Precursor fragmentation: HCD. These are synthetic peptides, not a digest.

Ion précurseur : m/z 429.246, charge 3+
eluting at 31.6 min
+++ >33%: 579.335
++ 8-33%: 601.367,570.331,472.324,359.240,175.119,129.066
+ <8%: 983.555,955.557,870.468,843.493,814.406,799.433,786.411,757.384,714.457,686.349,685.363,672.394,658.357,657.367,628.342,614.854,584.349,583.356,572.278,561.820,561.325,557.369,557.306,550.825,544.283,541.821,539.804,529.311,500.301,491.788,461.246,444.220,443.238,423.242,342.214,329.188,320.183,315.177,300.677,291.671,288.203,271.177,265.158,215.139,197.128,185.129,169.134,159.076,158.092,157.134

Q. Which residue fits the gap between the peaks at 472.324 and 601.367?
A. The match is glutamate (E): gap 129.043, residue mass 129.043.

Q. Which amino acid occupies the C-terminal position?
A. R, that is, arginine.

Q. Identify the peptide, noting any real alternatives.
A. GAGTRELELAIR
Estimated confidence: firm

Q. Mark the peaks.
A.
mz,ion
129.066,b(2)
157.134,internal LA-CO
158.092,a(3)
159.076,internal GT
175.119,y(1)
185.129,internal LA
271.177,y(2)-NH3
288.203,y(2)
315.177,internal GTR
342.214,y(3)-NH3
359.240,y(3)
423.242,precursor-H2O 3+
443.238,b(5)
444.220,internal GTRE
472.324,y(4)
491.788,y(8)-NH3 2+
500.301,y(8) 2+
541.821,y(9)-H2O 2+
544.283,a(6)
550.825,y(9) 2+
570.331,y(10)-H2O 2+
572.278,b(6)
579.335,y(10) 2+
583.356,y(5)-H2O
601.367,y(5)
614.854,y(11) 2+
657.367,a(7)
685.363,b(7)
714.457,y(6)
786.411,a(8)
814.406,b(8)
843.493,y(7)